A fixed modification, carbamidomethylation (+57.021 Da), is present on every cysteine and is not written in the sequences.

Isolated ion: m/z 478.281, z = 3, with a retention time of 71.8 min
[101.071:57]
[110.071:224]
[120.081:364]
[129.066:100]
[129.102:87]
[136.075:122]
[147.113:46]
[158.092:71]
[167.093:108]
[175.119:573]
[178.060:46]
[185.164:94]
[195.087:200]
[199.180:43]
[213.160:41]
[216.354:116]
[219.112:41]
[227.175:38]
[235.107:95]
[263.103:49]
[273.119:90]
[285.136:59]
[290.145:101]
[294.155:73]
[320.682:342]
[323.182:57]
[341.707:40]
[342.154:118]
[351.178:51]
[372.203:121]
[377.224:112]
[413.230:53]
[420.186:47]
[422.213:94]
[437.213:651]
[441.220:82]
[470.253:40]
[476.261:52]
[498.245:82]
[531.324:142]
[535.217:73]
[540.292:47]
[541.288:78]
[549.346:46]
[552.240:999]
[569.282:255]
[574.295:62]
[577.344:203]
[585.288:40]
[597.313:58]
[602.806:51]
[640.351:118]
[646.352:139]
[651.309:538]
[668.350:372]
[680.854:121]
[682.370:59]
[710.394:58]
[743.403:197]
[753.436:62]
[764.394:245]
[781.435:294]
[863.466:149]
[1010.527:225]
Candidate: GHLGLVIPDGVSIR
Certainty: 90%
Calculated mass: 1431.8198 Da | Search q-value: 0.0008 | Order taken from the database: G1-H2, L3-V6, G10-I13
What each peak is:
110.071  imm H
158.092  y1-NH3
167.093  a2
175.119  y1
195.087  b2
372.203  y7++
531.324  y5
549.346  a6
577.344  b6
646.352  y6
743.403  y7
Apparently also in the isolation window: AGVGHFVLVDFDR [z=3] - b2 129.066, y2 290.145, b5 422.213, y3 437.213, y4 552.240, b6 569.282, y5 651.309, b7 668.350, y6 764.394, b8 781.435, y7 863.466, y8 1010.527

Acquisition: Peptides were generated by digestion with trypsin. Spectra were acquired by HCD fragmentation; the instrument was Q Exactive HF-X.